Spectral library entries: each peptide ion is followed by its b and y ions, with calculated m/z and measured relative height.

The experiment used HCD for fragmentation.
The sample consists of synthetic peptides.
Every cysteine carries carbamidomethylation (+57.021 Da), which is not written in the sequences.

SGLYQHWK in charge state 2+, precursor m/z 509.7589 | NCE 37
1. 145.061 / 340 "b(2)"
2. 147.113 / 260 "y(1)"
3. 258.145 / 360 "b(3)"
4. 333.192 / 859 "y(2)"
5. 381.190 / 250 "y(5)++"
6. 421.208 / 50 "b(4)"
7. 437.732 / 90 "y(6)++"
8. 466.243 / 90 "y(7)++"
9. 470.251 / 999 "y(3)"
10. 549.267 / 20 "b(5)"
11. 598.310 / 270 "y(4)"
12. 686.326 / 50 "b(6)"
13. 761.373 / 929 "y(5)"
14. 874.457 / 100 "y(6)"
15. 931.478 / 90 "y(7)"

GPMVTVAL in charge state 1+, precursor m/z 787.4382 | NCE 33
1. 132.102 / 20 "y(1)"
2. 155.081 / 340 "b(2)"
3. 203.139 / 140 "y(2)"
4. 286.122 / 999 "b(3)"
5. 385.190 / 380 "b(4)"
6. 486.238 / 410 "b(5)"
7. 585.307 / 220 "b(6)"
8. 656.344 / 120 "b(7)"

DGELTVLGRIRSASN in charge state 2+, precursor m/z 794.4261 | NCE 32
1. 133.061 / 24 "y(1)"
2. 173.056 / 24 "b(2)"
3. 220.093 / 36 "y(2)"
4. 302.098 / 178 "b(3)"
5. 415.182 / 48 "b(4)"
6. 516.230 / 48 "b(5)"
7. 534.263 / 24 "y(5)"
8. 536.815 / 12 "y(10)++"
9. 587.339 / 36 "y(11)++"
10. 605.849 / 83 "b(11)++"
11. 615.298 / 12 "b(6)"
12. 643.881 / 166 "y(12)++"
13. 647.347 / 24 "y(6)"
14. 649.365 / 12 "b(12)++"
15. 684.883 / 24 "b(13)++"
16. 708.402 / 24 "y(13)++"
17. 728.399 / 488 "b(14)++"
18. 736.913 / 999 "y(14)++"
19. 860.470 / 24 "y(8)"
20. 941.505 / 24 "b(9)"

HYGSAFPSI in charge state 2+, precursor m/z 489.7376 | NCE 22
1. 132.102 / 270 "y(1)"
2. 219.134 / 30 "y(2)"
3. 301.130 / 40 "b(2)"
4. 316.187 / 579 "y(3)"
5. 332.148 / 10 "b(6)++"
6. 380.674 / 60 "b(7)++"
7. 424.190 / 60 "b(8)++"
8. 463.255 / 20 "y(4)"
9. 516.220 / 80 "b(5)"
10. 663.289 / 999 "b(6)"
11. 847.373 / 200 "b(8)"

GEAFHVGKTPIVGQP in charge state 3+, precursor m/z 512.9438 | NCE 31
1. 116.071 / 999 "y(1)"
2. 187.071 / 170 "b(2)"
3. 258.108 / 90 "b(3)"
4. 464.238 / 20 "b(9)++"
5. 512.764 / 60 "b(10)++"
6. 542.236 / 110 "b(5)"
7. 569.306 / 90 "b(11)++"
8. 618.840 / 80 "b(12)++"
9. 640.362 / 20 "y(12)++"
10. 641.304 / 160 "b(6)"
11. 647.351 / 30 "b(13)++"
12. 698.326 / 30 "b(7)"
13. 711.380 / 40 "b(14)++"
14. 826.421 / 40 "b(8)"
15. 927.468 / 40 "b(9)"
16. 1137.605 / 20 "b(11)"

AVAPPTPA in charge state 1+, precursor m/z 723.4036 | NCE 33
1. 171.113 / 40 "b(2)"
2. 187.108 / 160 "y(2)"
3. 242.150 / 40 "b(3)"
4. 288.155 / 30 "y(3)"
5. 339.203 / 40 "b(4)"
6. 385.208 / 50 "y(4)"
7. 436.255 / 10 "b(5)"
8. 482.261 / 999 "y(5)"
9. 537.303 / 40 "b(6)"
10. 553.298 / 30 "y(6)"

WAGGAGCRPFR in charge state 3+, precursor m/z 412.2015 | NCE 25
1. 175.119 / 20 "y(1)"
2. 258.124 / 40 "b(2)"
3. 396.700 / 30 "y(6)++"
4. 419.240 / 30 "y(3)"
5. 432.219 / 20 "y(7)++"
6. 460.730 / 120 "y(8)++"
7. 489.240 / 779 "y(9)++"
8. 524.759 / 999 "y(10)++"

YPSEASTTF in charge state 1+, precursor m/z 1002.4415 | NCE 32
1. 261.123 / 549 "b(2)"
2. 267.134 / 250 "y(2)"
3. 348.155 / 340 "b(3)"
4. 477.198 / 719 "b(4)"
5. 548.235 / 999 "b(5)"
6. 635.267 / 300 "b(6)"
7. 736.315 / 150 "b(7)"
8. 839.378 / 440 "y(8)"

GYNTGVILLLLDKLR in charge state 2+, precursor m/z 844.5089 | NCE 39
1. 175.119 / 470 "y(1)"
2. 221.092 / 270 "b(2)"
3. 288.203 / 100 "y(2)"
4. 335.135 / 120 "b(3)"
5. 416.298 / 999 "y(3)"
6. 436.183 / 70 "b(4)"
7. 493.204 / 70 "b(5)"
8. 531.325 / 190 "y(4)"
9. 592.273 / 50 "b(6)"
10. 644.409 / 290 "y(5)"
11. 705.357 / 20 "b(7)"
12. 757.493 / 450 "y(6)"
13. 870.577 / 549 "y(7)"
14. 983.661 / 709 "y(8)"
15. 1096.745 / 799 "y(9)"
16. 1195.814 / 180 "y(10)"
17. 1252.835 / 390 "y(11)"
18. 1353.883 / 160 "y(12)"
19. 1467.926 / 40 "y(13)"

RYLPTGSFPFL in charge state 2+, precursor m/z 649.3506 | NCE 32
1. 132.102 / 30 "y(1)"
2. 279.170 / 160 "y(2)"
3. 320.172 / 20 "b(2)"
4. 376.223 / 509 "y(3)"
5. 388.208 / 20 "b(7)++"
6. 433.256 / 130 "b(3)"
7. 510.269 / 40 "b(9)++"
8. 523.292 / 50 "y(4)"
9. 631.356 / 30 "b(5)"
10. 688.378 / 50 "b(6)"
11. 775.410 / 270 "b(7)"
12. 865.445 / 30 "y(8)"
13. 922.478 / 999 "b(8)"
14. 1166.599 / 70 "b(10)"

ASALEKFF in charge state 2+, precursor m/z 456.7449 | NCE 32
1. 159.076 / 849 "b(2)"
2. 166.086 / 999 "y(1)"
3. 230.114 / 140 "b(3)"
4. 313.155 / 420 "y(2)"
5. 342.192 / 220 "y(5)++"
6. 374.205 / 180 "b(7)++"
7. 441.250 / 679 "y(3)"
8. 570.292 / 789 "y(4)"
9. 683.376 / 579 "y(5)"
10. 747.404 / 110 "b(7)"
11. 754.413 / 400 "y(6)"
12. 841.445 / 140 "y(7)"

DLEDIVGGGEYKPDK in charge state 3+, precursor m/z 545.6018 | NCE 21
1. 229.118 / 230 "b(2)"
2. 358.161 / 70 "b(3)"
3. 359.193 / 20 "y(3)"
4. 447.222 / 20 "y(8)++"
5. 473.188 / 60 "b(4)"
6. 475.733 / 170 "y(9)++"
7. 525.267 / 260 "y(10)++"
8. 581.809 / 110 "y(11)++"
9. 586.272 / 40 "b(5)"
10. 639.322 / 380 "y(12)++"
11. 685.340 / 10 "b(6)"
12. 703.844 / 999 "y(13)++"
13. 950.458 / 40 "y(9)"
14. 1049.526 / 10 "y(10)"